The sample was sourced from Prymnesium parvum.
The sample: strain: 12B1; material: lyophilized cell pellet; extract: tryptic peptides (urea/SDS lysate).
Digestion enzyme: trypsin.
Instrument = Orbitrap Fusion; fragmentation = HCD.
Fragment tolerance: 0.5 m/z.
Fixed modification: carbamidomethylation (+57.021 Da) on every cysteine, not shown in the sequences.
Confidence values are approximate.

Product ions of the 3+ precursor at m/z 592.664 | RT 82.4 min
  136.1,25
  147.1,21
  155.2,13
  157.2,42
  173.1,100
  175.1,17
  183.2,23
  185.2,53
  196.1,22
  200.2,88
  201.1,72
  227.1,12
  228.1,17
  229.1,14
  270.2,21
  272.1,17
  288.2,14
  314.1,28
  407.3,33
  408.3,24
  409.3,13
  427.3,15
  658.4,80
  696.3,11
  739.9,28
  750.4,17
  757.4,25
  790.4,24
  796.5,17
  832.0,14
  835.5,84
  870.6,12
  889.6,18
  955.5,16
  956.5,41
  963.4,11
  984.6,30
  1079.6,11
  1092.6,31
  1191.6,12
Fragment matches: imm. Y 136.1; a2 157.2; y1 175.1; b2 185.2; y2-H2O 228.1; b8++ 407.3; y12++ 696.3; y13++ 739.9; y14++ 796.5; y15++ 832.0; y7 835.5; y8 963.4; y9 1092.6; y10 1191.6
Interpretation: LAISSLVEKPTVEYAR (high)
Elemental formula: C80H134N20O25
Monoisotopic mass: 1774.9829 Da
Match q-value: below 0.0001